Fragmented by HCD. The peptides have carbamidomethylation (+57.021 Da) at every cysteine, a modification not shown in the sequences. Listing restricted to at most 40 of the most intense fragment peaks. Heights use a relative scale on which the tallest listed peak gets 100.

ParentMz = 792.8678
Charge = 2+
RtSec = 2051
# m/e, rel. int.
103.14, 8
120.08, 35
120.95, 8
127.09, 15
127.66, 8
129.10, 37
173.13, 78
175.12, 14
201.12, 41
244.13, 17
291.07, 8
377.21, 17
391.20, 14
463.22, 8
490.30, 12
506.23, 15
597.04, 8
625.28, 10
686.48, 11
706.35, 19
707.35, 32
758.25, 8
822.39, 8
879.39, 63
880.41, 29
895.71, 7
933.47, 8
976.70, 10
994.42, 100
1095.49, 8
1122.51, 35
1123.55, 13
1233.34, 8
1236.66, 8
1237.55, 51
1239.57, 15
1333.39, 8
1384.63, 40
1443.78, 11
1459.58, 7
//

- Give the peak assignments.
  y1 +R 175.12
y3 +TT 377.21
y4 +I 490.30
y6 +GC 707.35
y8 +GD 879.39
y9 +D 994.42
y10 +K 1122.51
y11 +D 1237.55
y12 +F 1384.63
b2 +SL 201.12
b4 +FD 463.22
b6 +KD 706.35
a2 173.13
internal-DK 244.13
internal-FDK 391.20
internal-FDKD 506.23
immonium F 120.08

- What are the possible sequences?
  SLFDKDGDGCITTR
Certainty: firm
Alternatives: none close

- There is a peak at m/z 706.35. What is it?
  Ion: b6. m/z: 706.35. Corresponds to the first 6 residues (SLFDKD), charge 1+.

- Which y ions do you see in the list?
  y1, y3, y4, y6, y8, y9, y10, y11 and y12.